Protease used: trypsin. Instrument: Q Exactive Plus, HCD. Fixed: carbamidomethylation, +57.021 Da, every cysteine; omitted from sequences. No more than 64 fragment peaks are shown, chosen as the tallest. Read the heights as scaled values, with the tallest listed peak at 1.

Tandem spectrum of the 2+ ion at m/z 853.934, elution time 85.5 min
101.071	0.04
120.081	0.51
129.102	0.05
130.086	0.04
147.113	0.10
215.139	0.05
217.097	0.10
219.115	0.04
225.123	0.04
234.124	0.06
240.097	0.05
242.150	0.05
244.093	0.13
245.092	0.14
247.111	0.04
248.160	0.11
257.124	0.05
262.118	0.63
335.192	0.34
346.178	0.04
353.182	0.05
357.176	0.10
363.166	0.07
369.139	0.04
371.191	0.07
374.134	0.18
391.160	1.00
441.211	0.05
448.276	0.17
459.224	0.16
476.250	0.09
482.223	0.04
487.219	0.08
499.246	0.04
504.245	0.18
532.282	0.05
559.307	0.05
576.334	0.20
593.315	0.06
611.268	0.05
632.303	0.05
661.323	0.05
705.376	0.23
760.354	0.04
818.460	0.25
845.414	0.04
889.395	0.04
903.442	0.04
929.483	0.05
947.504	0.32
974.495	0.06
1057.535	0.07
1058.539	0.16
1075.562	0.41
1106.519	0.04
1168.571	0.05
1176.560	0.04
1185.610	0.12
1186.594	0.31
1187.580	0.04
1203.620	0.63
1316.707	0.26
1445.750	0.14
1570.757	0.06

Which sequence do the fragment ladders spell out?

Neutral precursor mass: 1705.853 Da, from m/z 853.934 at charge 2+.

In the y series, reading runs from the C-terminus and begins at water plus a proton (19.018):
y1 147.113: +128.095 = K
y2 248.160: +101.047 = T
y3 335.192: +87.032 = S
y4 448.276: +113.084 = L/I
y5 576.334: +128.058 = Q
y6 705.376: +129.042 = E
y7 818.460: +113.084 = L/I
y8 947.504: +129.044 = E
y9 1075.562: +128.058 = Q
y10 1203.620: +128.058 = Q
y11 1316.707: +113.087 = L/I
y12 1445.750: +129.043 = E
Beyond the last y ion, up to the whole peptide (MH+): 261.11 = a mass that would fit F + N

b-ion series, N-terminus onward, starting at 1.007 (a proton):
b2 262.118: +261.111 = a mass that would fit F + N
b3 391.160: +129.042 = E
b4 504.245: +113.085 = L/I
b5 632.303: +128.058 = Q
b6 760.354: +128.051 = Q
b7 889.395: +129.041 = E

What the steps support is {261.111}ELQQELEQLSTK; they leave the rest open. I and L are not distinguished.

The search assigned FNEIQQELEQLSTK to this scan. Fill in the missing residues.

261.111 Da is FN, whose residues add up to 261.111.
Whole peptide: calculated 1705.852 Da, measured 1705.853.

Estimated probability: 99%
Fragment matches: 101.071 [imm Q]; 120.081 [imm F]; 129.102 [y1-H2O]; 130.086 [y1-NH3]; 147.113 [y1]; 234.124 [a2]; 242.150 [internal IQ]; 244.093 [internal NE]; 245.092 [b2-NH3]; 248.160 [y2]; 257.124 [internal QQ]; 262.118 [b2]; 335.192 [y3]; 353.182 [internal EIQ-H2O]; 357.176 [internal NEI]; 363.166 [a3]; 371.191 [internal EIQ]; 374.134 [b3-NH3]; 391.160 [b3]; 448.276 [y4]; 476.250 [a4]; 487.219 [b4-NH3]; 504.245 [b4]; 559.307 [y5-NH3]; 576.334 [y5]; 632.303 [b5]; 705.376 [y6]; 760.354 [b6]; 818.460 [y7]; 845.414 [precursor-NH3 2+]; 889.395 [b7]; 947.504 [y8]; 1058.539 [y9-NH3]; 1075.562 [y9]; 1185.610 [y10-H2O]; 1186.594 [y10-NH3]; 1203.620 [y10]; 1316.707 [y11]; 1445.750 [y12]